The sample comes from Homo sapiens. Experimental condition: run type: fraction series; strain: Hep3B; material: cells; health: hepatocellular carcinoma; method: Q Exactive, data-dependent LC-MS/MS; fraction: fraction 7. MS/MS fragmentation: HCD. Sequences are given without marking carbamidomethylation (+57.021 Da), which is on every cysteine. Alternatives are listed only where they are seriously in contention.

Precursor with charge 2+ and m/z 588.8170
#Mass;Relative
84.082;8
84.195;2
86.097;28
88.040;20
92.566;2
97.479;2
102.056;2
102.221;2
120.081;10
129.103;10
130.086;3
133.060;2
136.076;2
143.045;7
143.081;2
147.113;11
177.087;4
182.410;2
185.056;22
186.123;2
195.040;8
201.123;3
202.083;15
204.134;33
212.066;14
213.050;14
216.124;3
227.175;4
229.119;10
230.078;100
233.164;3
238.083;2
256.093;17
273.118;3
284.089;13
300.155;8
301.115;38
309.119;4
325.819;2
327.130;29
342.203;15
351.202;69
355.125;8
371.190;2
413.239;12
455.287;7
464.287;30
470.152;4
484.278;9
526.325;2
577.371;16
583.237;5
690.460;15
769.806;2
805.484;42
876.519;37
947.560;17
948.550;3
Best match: DNAADLLIFGK
How sure: secure, 99%
Mods: none; Elemental formula: C53H85N13O17; Explained intensity: 82%; Bond coverage: 9 of 10; Protein: Sorting nexin-8 (SNX8, Q9Y5X2); Neutral mass: 1175.619 Da
Peak annotations: 84.082 is imm(K-NH3), 86.097 is imm(L/I), 88.040 is a1, 120.081 is imm(F), 129.103 is y1-H2O, 130.086 is y1-NH3, 143.081 is AA internal, 147.113 is y1, 186.123 is y2-H2O, 201.123 is DL-CO internal, 202.083 is a2, 204.134 is y2, 212.066 is b2-H2O, 213.050 is b2-NH3, 227.175 is LL internal, 229.119 is DL internal, 230.078 is b2, 273.118 is a3, 284.089 is b3-NH3, 300.155 is ADL internal, 301.115 is b3, 342.203 is DLL internal, 351.202 is y3, 355.125 is b4-NH3, 371.190 is AADL internal, 413.239 is ADLL internal, 455.287 is DLLI internal, 464.287 is y4, 470.152 is b5-NH3, 577.371 is y5, 583.237 is b6-NH3, 690.460 is y6, 805.484 is y7, 876.519 is y8, 947.560 is y9